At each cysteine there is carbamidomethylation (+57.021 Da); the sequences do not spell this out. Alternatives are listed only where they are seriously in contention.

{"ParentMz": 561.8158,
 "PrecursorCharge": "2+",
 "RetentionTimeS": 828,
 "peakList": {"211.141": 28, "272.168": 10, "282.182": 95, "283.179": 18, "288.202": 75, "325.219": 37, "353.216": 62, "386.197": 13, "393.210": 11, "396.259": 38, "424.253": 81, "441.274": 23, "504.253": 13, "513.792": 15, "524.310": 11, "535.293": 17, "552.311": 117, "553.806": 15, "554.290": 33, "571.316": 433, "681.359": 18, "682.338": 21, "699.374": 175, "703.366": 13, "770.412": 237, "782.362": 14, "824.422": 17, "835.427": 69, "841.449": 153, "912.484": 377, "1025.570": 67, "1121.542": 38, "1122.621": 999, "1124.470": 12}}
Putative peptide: PLAAAQPADLR
Confidence: near certain, 99%
Modifications: none | Formula: C49H83N15O15 | Theoretical neutral mass: 1121.6193 Da | Precursor mass error: -2.0 ppm | Source protein: Transposase IS3/IS911 family protein (Amuc_0127, B2ULS7) | Species: Akkermansia muciniphila | Precursor neutral mass: 1121.617 Da | Specificity: one end was not made by the enzyme | Order taken from the database: P7-D9, L10-R11
Interpreted peaks: 1122.621 [precursor] | 571.316 [y5] | 912.484 [y9] | 770.412 [y7] | 699.374 [y6] | 841.449 [y8] | 552.311 [b6] | 282.182 [b3] | 424.253 [b5] | 288.202 [y2] | 835.427 [b9] | 1025.570 [y10] | 353.216 [b4] | 396.259 [a5] | 325.219 [a4] | 554.290 [y5-NH3] | 211.141 [b2] | 681.359 [y6-H2O] | 824.422 [y8-NH3] | 386.197 [y3-NH3]

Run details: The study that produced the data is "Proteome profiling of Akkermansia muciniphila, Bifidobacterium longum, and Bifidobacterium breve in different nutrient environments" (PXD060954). Sample: Akkermansia muciniphila ATCC BAA-835. Recorded for this sample: strain: ATCC BAA-835; treatment: monoculture; medium: BHI base medium; material: cell pellet; time: 24 h. The sample was digested using trypsin. The peptides were measured on timsTOF Pro.